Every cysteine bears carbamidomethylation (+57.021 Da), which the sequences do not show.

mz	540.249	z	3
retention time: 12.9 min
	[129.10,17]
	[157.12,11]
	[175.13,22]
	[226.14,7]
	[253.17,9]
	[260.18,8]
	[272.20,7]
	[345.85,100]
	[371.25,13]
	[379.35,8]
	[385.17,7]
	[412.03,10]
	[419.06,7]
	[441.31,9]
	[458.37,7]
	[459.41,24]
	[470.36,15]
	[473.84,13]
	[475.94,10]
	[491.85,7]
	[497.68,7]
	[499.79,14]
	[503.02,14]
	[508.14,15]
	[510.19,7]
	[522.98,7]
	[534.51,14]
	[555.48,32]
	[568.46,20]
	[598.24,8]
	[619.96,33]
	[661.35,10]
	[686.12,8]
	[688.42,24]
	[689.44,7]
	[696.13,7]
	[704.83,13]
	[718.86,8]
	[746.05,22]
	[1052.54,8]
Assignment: KDHEGSCDYRPVR (confidence 0.99)
Cleavages seen: 9 of 12; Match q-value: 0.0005; From protein: E3 ubiquitin-protein ligase TRAF7 (TRAF7, Q6Q0C0); Neutral mass: 1617.725 Da
Identified fragments: y5++ 345.85; y10++ 619.96; y9++ 555.48; y11++ 688.42; y11+++ 459.41; y12++ 746.05; y1 175.13; prec-H2O+++ 534.51; y3 371.25; y1-H2O 157.12; y8 1052.54; b7+++ 272.20; b4 510.19; y12+++ 497.68; b2-H2O 226.14

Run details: Biological source: Homo sapiens. Sample conditions: run type: fraction series; strain: HCCLM3; material: cultured cells; health: hepatocellular carcinoma; medium: DMEM with 10% fetal bovine serum; extract: whole-cell lysate tryptic peptides, high-pH reversed-phase fractionated; fraction: 1. Cleaved with trypsin. Fragment spectra were generated by HCD and measured on Q Exactive HF. The fragment scans are low resolution (about ±0.5 m/z).